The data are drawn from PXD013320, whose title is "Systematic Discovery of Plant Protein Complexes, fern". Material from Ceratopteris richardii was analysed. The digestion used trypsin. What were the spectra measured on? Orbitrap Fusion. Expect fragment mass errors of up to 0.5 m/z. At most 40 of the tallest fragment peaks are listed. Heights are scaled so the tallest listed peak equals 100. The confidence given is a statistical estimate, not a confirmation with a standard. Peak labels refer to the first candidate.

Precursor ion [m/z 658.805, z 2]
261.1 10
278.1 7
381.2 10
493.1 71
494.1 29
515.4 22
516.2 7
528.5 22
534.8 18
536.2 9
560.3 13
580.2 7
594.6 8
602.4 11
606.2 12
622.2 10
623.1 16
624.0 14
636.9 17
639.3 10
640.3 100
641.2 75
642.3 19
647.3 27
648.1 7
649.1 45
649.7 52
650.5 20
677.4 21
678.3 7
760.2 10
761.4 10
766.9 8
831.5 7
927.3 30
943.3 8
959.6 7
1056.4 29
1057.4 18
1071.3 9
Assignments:
ion	m/z
y5	606.2
y8	927.3
a5	536.2
y2 or b2	261.1
y9 or b9	1056.4
prec-H2O²⁺	649.7
Top candidate: FLESSFESENK
Match confidence: good, 90%
Alternatives: none in contention
Mods: none
Formula: C58H85N13O22
Backbone bonds with an ion: 2 of 10
Protein match: Homeobox domain-containing protein (KP509_13G079100, A0A8T2TKB2)
Location: 45-55
Taxon: Ceratopteris richardii
Measured neutral mass: 1315.595 Da
Order not shown by the fragments: F1-E3, S4-F6, E7-K11